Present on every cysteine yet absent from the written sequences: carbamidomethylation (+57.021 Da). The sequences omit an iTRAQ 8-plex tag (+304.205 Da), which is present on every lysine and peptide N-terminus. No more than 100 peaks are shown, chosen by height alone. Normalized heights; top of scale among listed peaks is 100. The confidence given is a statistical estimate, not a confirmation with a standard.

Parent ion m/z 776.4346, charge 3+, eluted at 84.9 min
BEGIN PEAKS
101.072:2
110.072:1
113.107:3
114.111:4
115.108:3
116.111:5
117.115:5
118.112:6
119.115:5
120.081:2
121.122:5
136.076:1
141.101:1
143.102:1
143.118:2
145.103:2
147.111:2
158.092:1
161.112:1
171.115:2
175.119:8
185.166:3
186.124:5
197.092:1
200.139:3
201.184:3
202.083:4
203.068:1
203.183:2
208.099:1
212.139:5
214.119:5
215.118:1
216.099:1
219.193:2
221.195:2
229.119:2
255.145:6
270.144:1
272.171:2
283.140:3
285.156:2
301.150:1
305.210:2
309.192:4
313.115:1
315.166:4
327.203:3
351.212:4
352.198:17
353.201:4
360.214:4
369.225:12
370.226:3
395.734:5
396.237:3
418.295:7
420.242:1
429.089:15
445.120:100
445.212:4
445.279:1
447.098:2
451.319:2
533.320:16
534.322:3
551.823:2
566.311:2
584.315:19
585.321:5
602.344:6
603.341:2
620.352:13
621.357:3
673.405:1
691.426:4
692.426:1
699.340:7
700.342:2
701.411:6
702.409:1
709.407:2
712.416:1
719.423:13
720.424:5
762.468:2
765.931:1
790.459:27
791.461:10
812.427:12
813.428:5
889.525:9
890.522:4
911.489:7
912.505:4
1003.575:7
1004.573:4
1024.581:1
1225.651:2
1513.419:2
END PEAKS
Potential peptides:
1) IDSVAVNVSNLVLDSQPPR, probability 0.99
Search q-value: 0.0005
Measured neutral mass: 2326.282 Da
Residues whose order the peaks leave open: S9-N10, S15-Q16
Fragment ions:
101.072  imm(Q)
113.107  reporter ion
114.111  reporter ion
115.108  reporter ion
116.111  reporter ion
117.115  reporter ion
118.112  reporter ion
119.115  reporter ion
121.122  reporter ion
143.118  int. VA-CO
158.092  y1-NH3
171.115  int. VA
175.119  y1
186.124  int. VN-CO
202.083  int. SN
203.068  int. DS
214.119  int. VN
215.118  int. VN iso1
216.099  int. SQ
229.119  int. LD
255.145  y2-NH3
272.171  y2
283.140  int. NVS-H2O
285.156  int. AVN
301.150  int. NVS
305.210  whole tag
315.166  int. SNL
327.203  int. NLV
351.212  y3-H2O
352.198  y3-NH3
353.201  y3-NH3 iso1
369.225  y3
370.226  y3 iso1
418.295  b1
533.320  b2
534.322  b2 iso1
566.311  y5-H2O
584.315  y5
585.321  y5 iso1
602.344  b3-H2O
603.341  b3-H2O iso1
620.352  b3
621.357  b3 iso1
691.426  a4
692.426  a4 iso1
699.340  y6
700.342  y6 iso1
701.411  b4-H2O
702.409  b4-H2O iso1
719.423  b4
720.424  b4 iso1
762.468  a5
790.459  b5
791.461  b5 iso1
812.427  y7
813.428  y7 iso1
889.525  b6
890.522  b6 iso1
911.489  y8
912.505  y8 iso1
1003.575  b7
1004.573  b7 iso1
1024.581  y9
1225.651  y11

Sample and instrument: Organism: Rattus rattus. Digestion: trypsin. The instrument in this experiment was LTQ Orbitrap Velos; ions were fragmented by HCD.